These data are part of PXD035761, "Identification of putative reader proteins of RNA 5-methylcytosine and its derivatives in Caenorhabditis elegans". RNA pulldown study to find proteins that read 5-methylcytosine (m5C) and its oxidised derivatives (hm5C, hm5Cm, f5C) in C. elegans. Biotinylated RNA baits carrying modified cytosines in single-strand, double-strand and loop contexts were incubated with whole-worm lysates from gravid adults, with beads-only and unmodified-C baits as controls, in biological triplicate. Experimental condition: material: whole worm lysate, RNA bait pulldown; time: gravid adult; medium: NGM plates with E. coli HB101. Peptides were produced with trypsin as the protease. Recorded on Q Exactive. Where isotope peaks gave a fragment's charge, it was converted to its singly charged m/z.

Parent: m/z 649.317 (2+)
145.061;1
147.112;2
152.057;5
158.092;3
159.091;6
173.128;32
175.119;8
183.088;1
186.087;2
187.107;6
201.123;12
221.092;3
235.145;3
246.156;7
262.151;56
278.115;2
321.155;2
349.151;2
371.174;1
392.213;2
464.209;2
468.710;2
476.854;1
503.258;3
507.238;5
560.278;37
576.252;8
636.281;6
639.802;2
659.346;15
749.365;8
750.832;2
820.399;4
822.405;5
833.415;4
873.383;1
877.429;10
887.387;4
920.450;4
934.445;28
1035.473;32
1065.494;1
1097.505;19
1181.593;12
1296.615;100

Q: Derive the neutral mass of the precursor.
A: 1296.619 Da, i.e. (m/z − 1.00728) × 2.

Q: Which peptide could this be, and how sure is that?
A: SLYGGALEDSSAK (99%)

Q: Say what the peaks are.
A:
- 147.112: y1
- 173.128: a2
- 186.087: GGA internal
- 201.123: b2
- 278.115: YGG internal
- 349.151: YGGA internal
- 392.213: y4
- 507.238: y5
- 636.281: y6
- 749.365: y7
- 820.399: y8
- 877.429: y9
- 934.445: y10
- 1097.505: y11

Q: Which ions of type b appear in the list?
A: b2.

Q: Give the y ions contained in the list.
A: y1, y4, y5, y6, y7, y8, y9, y10 and y11.